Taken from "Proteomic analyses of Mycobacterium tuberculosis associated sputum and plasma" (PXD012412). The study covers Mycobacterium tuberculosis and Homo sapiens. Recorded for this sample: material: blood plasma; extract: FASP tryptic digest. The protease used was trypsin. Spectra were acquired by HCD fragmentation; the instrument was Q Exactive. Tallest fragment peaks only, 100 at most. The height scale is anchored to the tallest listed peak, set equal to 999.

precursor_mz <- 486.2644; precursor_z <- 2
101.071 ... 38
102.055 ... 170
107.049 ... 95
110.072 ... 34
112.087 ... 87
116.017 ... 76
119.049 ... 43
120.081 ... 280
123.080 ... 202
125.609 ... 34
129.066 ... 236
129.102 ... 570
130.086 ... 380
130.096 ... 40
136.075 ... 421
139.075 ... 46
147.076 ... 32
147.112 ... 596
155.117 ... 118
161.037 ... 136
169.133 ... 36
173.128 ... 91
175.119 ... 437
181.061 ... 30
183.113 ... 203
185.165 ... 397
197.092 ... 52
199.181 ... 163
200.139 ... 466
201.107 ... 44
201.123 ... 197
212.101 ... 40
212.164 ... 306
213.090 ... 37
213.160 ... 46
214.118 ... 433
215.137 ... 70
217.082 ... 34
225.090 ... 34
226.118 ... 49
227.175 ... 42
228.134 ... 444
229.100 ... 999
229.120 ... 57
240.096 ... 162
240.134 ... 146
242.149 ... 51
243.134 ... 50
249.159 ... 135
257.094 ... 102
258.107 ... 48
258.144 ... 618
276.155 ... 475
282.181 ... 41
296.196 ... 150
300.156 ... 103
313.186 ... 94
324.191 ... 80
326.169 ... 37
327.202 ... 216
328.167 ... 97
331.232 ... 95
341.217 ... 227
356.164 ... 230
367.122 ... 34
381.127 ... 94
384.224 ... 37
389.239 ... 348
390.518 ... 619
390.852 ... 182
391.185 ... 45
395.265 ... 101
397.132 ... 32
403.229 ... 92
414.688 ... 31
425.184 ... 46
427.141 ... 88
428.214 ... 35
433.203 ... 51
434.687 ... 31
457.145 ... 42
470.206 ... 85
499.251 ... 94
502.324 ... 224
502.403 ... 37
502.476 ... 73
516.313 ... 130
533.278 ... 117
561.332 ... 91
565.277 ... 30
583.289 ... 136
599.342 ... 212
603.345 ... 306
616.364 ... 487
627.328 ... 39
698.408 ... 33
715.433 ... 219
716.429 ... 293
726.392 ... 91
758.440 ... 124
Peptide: C(pyrocam)LVNLIEK (medium)
Assignments: immonium E 102.055 | a1 116.017 | y1-H2O 129.102 | y1-NH3 130.086 | y1 147.112 | a2 229.100 | b2 257.094 | y2-H2O 258.144 | y2 276.155 | int(LVN) 327.202 | a3 328.167 | int(NLI) 341.217 | b3 356.164 | y3 389.239 | b4 470.206 | y4 502.324 | b5-H2O 565.277 | b5 583.289 | y5-NH3 599.342 | y5 616.364 | y6-NH3 698.408 | y6 715.433